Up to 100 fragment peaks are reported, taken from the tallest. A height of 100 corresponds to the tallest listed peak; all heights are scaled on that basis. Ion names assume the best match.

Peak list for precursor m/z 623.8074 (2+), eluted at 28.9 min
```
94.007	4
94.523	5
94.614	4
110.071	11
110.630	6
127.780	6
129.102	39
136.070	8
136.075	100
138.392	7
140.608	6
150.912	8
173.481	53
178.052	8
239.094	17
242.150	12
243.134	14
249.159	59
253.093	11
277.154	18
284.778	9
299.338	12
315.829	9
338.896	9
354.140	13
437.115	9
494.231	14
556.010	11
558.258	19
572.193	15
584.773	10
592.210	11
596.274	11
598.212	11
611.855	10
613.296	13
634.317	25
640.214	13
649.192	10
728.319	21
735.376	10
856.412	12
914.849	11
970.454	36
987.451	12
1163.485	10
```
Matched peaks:
613.296,y5
728.319,y6
856.412,y7
970.454,y8
277.154,b2
634.317,b5
735.376,b6
987.451,b8
494.231,b8²⁺
558.258,b9²⁺
242.150,y2-H2O
243.134,y2-NH3
596.274,y5-NH3
249.159,a2
253.093,HD internal
354.140,DTH internal
110.071,Imm-H
136.075,Imm-Y
Peptide call: YLNKDTHDQL
Posterior probability: 0.99
Mods: none | Chemical formula: C54H83N15O19 | Monoisotopic mass: 1245.5990 Da | Error: +1.0 ppm | Explained intensity: 55% | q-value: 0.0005 | Source protein: Plectin (PLEC, Q15149)

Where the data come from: Organism of origin: Homo sapiens. Sample conditions: run type: fraction series; strain: SK-N-MC expressing HLA-A*02:01; material: cells; health: Ewing sarcoma; treatment: interferon gamma; dose: 100 IU/mL; time: 24 h; extract: HLA class I peptides (bb7.2 immunoprecipitation); fraction: 3. Enzyme field: none; sample not digested. The spectra come from Orbitrap Fusion, and fragmentation was by HCD.